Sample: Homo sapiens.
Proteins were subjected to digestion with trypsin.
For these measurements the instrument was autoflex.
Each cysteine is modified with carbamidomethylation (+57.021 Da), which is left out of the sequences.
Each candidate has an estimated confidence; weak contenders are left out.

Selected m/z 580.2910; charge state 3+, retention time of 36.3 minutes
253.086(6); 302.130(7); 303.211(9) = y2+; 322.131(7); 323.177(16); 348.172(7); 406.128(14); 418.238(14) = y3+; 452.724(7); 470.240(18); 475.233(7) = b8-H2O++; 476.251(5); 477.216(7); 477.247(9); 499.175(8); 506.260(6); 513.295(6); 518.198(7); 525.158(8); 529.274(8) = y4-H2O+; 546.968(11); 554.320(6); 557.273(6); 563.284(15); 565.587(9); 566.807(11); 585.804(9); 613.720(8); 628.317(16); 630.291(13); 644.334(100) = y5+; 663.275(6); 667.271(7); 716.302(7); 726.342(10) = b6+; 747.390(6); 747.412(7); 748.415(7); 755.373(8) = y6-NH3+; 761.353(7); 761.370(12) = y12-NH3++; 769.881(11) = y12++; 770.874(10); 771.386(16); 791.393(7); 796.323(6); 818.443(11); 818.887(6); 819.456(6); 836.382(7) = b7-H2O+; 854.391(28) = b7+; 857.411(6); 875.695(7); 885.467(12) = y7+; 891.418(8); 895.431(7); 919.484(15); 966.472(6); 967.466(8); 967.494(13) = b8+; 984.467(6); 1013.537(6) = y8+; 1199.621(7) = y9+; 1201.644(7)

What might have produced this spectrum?
- SLAMHWQLQPEDKR - 0.99

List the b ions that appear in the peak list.
b6, b7 and b8.

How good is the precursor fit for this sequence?
Calculated m/z 580.2946 implies an error of -6.3 ppm.

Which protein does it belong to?
Integrin alpha-6 (ITGA6, P23229), residues 47 to 60.

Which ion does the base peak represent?
m/z: 644.334 | Ion: y5+ | Description: the last 5 residues (PEDKR), charge 1+